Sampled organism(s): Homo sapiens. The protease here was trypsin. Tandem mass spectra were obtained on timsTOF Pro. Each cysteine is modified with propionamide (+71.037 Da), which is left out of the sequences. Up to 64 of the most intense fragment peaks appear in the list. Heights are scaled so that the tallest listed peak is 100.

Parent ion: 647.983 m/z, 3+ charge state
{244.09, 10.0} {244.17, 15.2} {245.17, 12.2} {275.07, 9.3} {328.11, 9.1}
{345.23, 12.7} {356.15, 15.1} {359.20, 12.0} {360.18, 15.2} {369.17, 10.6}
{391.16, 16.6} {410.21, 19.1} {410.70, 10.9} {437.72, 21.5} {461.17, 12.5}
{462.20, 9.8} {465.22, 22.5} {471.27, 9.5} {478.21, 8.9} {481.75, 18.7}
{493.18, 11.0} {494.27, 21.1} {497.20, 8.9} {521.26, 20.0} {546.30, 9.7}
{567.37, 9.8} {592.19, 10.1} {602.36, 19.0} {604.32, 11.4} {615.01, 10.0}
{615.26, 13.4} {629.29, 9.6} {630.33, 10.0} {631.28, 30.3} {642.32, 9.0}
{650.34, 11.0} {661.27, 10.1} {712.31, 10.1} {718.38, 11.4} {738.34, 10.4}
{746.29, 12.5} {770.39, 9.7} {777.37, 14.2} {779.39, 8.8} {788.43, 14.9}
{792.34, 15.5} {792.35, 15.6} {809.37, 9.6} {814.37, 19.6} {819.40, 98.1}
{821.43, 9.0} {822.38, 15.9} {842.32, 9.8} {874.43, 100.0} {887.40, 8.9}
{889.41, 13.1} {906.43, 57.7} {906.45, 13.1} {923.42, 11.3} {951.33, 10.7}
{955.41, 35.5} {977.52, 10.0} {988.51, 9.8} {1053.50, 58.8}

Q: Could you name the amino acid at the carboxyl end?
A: Lysine [K].

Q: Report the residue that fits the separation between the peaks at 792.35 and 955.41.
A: The separation is 163.06, consistent with tyrosine (Y) at residue mass 163.06.

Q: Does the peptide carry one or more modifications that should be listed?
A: No.

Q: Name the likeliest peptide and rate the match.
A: LGFCHYYLPEEQFPK
P(correct): 99%

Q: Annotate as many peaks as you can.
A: 244.17 -> y2, 356.15 -> internal PEE, 437.72 -> y7^2+, 478.21 -> b7^2+, 629.29 -> b5, 630.33 -> y5-H2O, 631.28 -> internal PEEQF, 777.37 -> y6, 792.35 -> b6, 874.43 -> y7, 889.41 -> b14-H2O^2+, 955.41 -> b7